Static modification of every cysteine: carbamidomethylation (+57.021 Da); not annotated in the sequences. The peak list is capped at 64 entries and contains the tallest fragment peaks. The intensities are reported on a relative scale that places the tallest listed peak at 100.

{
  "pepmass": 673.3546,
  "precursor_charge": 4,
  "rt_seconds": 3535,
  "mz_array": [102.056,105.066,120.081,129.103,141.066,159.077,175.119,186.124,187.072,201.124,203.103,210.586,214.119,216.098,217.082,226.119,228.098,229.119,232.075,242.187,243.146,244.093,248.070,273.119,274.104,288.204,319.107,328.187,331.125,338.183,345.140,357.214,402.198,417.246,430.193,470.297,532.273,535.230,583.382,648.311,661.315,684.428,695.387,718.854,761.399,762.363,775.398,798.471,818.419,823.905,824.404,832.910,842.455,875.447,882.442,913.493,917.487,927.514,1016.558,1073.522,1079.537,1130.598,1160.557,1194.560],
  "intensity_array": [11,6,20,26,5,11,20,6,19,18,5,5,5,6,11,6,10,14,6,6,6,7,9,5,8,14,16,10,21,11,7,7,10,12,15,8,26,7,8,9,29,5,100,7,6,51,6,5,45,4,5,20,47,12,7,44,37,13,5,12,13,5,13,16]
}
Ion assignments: 175.119 (y1), 288.204 (y2), 417.246 (y3), 532.273 (y4), 661.315 (y5), 762.363 (y6), 875.447 (y7), 1079.537 (y9), 1194.560 (y10), 718.854 (y12 2+), 775.398 (y13 2+), 832.910 (y14 2+), 882.442 (y15 2+), 242.187 (b2), 357.214 (b3), 470.297 (b4), 583.382 (b5), 684.428 (b6), 798.471 (b7), 927.514 (b8), 823.905 (y14-H2O 2+), 824.404 (y14-NH3 2+), 328.187 (int VDL), 345.140 (int TNE), 102.056 (immonium E), 120.081 (immonium F)
Hits:
  LKDIITNEVDLNKDGFLTEDEIR	99%
Modified residues: none
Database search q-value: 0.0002
Protein: Reticulocalbin-2-like (LOC116288785, A0A6P8HFX3)
Residues: 146-168
Another precursor seems to contribute: GESCAFPFIYR, charge 2, m/z 673.81; its peaks: 187.072 (b2), 274.104 (b3), 338.183 (y2), 695.387 (y5), 842.455 (y6), 913.493 (y7), 1073.522 (y8), 1160.557 (y9)

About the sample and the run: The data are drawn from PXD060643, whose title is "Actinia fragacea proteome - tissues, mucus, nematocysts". Sample species: Actinia fragacea. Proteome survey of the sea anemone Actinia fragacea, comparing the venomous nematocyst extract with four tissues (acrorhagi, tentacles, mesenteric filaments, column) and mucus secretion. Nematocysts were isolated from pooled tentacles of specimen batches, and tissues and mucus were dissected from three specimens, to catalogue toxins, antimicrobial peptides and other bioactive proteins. Sample conditions: extract: SDT buffer protein extract, trypsin digest. Digested with trypsin. Spectra were recorded on Q Exactive HF using HCD fragmentation.